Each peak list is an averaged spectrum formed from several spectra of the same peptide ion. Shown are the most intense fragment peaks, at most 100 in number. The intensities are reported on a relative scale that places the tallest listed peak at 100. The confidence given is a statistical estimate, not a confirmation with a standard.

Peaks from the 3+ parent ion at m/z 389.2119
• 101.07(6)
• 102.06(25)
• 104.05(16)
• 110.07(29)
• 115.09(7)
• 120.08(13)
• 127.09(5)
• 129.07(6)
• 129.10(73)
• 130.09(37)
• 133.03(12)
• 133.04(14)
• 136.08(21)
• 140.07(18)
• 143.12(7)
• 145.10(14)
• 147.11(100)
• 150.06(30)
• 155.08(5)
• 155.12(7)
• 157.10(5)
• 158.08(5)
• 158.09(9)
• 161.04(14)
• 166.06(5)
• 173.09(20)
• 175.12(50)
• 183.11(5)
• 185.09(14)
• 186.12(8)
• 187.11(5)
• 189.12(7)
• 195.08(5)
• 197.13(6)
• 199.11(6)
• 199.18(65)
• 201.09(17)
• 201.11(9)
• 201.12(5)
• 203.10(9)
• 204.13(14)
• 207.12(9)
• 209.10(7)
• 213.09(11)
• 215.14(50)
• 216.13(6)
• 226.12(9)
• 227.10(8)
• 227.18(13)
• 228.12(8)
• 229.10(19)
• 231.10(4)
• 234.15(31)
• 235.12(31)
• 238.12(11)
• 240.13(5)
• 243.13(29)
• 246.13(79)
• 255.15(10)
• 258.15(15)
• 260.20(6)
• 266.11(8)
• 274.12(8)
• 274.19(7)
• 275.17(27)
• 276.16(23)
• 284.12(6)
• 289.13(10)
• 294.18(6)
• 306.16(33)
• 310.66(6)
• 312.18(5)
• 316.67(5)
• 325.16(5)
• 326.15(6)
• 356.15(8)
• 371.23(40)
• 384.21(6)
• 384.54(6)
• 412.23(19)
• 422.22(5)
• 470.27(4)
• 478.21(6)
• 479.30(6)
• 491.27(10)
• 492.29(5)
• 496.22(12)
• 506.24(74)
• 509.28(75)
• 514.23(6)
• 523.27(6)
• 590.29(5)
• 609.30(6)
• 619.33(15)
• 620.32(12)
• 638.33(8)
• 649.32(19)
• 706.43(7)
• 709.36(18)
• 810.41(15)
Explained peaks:
147.11  y(1) +K
204.13  y(2) +G
275.17  y(3) +A
412.23  y(4) +H
509.28  y(5) +P
255.15  y(5) 2+
638.33  y(6) +E
709.36  y(7) +A
810.41  y(8) +T
227.18  b(2) +LL
129.10  y(1)-H2O
130.09  y(1)-NH3
186.12  y(2)-H2O
187.11  y(2)-NH3
258.15  y(3)-NH3
620.32  y(6)-H2O
310.66  y(6)-H2O 2+
199.18  a(2)
306.16  int. PHA
102.06  Imm-E
110.07  Imm-H
Shortlist: {"LLETAEPHAGK": "very strong, 99%"}
Chemical formula: C51H84N14O17
Monoisotopic mass: 1164.6139 Da
Share of listed intensity explained: 37%
Backbone bonds with an ion: 9 of 10
Residues the ladder does not order: none

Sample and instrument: Sample organism: Escherichia coli. Frag. method: HCD.